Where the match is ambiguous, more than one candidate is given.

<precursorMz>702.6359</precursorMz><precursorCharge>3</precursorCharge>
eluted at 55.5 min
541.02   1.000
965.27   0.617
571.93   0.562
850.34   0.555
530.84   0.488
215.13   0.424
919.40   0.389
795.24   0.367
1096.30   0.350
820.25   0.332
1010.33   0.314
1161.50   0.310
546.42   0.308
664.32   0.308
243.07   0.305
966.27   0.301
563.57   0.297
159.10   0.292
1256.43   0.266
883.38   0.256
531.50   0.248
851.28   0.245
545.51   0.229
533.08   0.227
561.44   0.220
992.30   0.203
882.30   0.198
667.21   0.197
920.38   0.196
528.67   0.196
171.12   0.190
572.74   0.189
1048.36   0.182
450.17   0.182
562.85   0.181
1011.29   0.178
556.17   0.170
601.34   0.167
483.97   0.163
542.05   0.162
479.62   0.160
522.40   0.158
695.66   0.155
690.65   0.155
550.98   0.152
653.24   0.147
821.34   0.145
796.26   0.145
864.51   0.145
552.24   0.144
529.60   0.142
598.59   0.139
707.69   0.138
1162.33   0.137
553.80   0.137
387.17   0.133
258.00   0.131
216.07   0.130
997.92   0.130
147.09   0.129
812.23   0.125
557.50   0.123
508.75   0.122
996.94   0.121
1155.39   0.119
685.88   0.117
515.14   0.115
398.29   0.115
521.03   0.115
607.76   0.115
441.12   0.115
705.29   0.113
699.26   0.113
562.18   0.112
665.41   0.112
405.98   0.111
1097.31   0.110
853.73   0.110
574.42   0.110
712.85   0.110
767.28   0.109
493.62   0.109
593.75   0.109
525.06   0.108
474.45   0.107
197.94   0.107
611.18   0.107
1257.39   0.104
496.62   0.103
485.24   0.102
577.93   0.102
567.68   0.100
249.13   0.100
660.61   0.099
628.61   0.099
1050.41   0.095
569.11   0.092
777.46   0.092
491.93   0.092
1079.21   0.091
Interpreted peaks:
147.09 y1
159.10 immonium W
258.00 y2-18
398.29 b8^2
515.14 y4-18
533.08 y4
628.61 b12^2
664.32 y5
665.41 y5 iso1
667.21 b6
767.28 a8
795.24 b8
796.26 b8 iso1
850.34 y6
851.28 y6 iso1
853.73 y14^2
882.30 b9
965.27 y7
966.27 y7 iso1
992.30 b10-18
996.94 y17^2
1010.33 b10
1011.29 b10 iso1
1096.30 y8
1097.31 y8 iso1
1256.43 b12
1257.39 b12 iso1
Proposed peptide: LGETHEGASQMDWMEQEK
Confidence: very high
Other candidates: none found
Formula: C87H132N24O33S2 | Calculated monoisotopic mass: 2104.8830 Da | Error: +1.4 ppm | Bonds covered: 11 of 17 | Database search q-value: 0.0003 | Source protein: Elongation factor G (fusA, D6GR12) | Organism: Filifactor alocis | Neutral mass: 2104.886 Da | Residues whose order the peaks leave open: G2-T4, H5-E6, G7-A8, E15-E17

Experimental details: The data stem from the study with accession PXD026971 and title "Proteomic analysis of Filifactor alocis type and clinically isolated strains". The sample was obtained from Filifactor alocis. The study compares the whole proteomes of a Filifactor alocis reference strain and nine clinical oral isolates by label-free quantification, in triplicate cultures per strain. Strains carrying the RTX toxin gene ftxA are compared with strains lacking it. Experimental condition: material: cells; medium: fastidious anaerobe agar; time: 3 days; extract: tryptic digest (PreOmics iST). The protease used was trypsin. Which instrument and fragmentation? Orbitrap Fusion and HCD. Fragment masses are of low resolution, good to about 0.5 m/z.